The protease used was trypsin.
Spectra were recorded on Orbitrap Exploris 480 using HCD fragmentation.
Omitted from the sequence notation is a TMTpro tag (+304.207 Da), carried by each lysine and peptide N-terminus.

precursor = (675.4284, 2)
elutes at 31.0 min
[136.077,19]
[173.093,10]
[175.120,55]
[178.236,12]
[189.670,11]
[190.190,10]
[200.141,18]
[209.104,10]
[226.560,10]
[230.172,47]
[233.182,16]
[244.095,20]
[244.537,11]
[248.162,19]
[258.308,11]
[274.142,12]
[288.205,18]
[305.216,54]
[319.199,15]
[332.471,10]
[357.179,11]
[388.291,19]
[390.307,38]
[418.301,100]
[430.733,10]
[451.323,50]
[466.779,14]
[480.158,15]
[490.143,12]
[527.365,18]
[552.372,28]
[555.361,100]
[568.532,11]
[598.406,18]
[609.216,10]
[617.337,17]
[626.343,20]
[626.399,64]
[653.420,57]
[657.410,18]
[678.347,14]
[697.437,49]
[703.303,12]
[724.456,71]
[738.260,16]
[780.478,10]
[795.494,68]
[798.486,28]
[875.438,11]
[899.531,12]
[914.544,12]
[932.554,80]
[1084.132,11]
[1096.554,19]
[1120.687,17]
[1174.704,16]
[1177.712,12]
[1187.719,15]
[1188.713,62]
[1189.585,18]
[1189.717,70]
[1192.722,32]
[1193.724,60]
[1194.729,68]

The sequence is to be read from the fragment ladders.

Precursor record: m/z 675.4284 | charge 2+ | neutral mass 1348.842 Da.

y ladder (C-terminus first), start = water + proton (19.018):
y1 451.323: +432.305 = K(+304.21)
y2 552.372: +101.049 = T
y3 653.420: +101.048 = T
y4 724.456: +71.036 = A
y5 795.494: +71.038 = A
y6 932.554: +137.060 = H
The gap from the last y ion to the whole peptide (MH+) is 417.30, which corresponds to L/I with the terminal +304.21

Series: b; read from: N-terminus; start: a proton (1.007):
b1 418.301: +417.294 = L/I with the terminal +304.21
b2 555.361: +137.060 = H
b3 626.399: +71.038 = A
b4 697.437: +71.038 = A
b5 798.486: +101.049 = T
b6 899.531: +101.045 = T
Final b -> MH+ less water: 432.31 = K(+304.21)

The peptide LHAATTK is the match, with a theoretical mass of 1348.832 Da. The mass differences alone cannot distinguish L from I.

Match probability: 98%
Identified fragments:
| m/z | ion |
|---|---|
| 173.093 | internal-AT |
| 209.104 | internal-HA |
| 274.142 | internal-ATT |
| 305.216 | intact tag |
| 390.307 | a_1 |
| 418.301 | b_1 |
| 451.323 | y_1 |
| 466.779 | y_6^2 |
| 527.365 | a_2 |
| 552.372 | y_2 |
| 555.361 | b_2 |
| 598.406 | a_3 |
| 626.399 | b_3 |
| 653.420 | y_3 |
| 697.437 | b_4 |
| 724.456 | y_4 |
| 780.478 | b_5-H2O |
| 795.494 | y_5 |
| 798.486 | b_5 |
| 899.531 | b_6 |
| 914.544 | y_6-H2O |
| 932.554 | y_6 |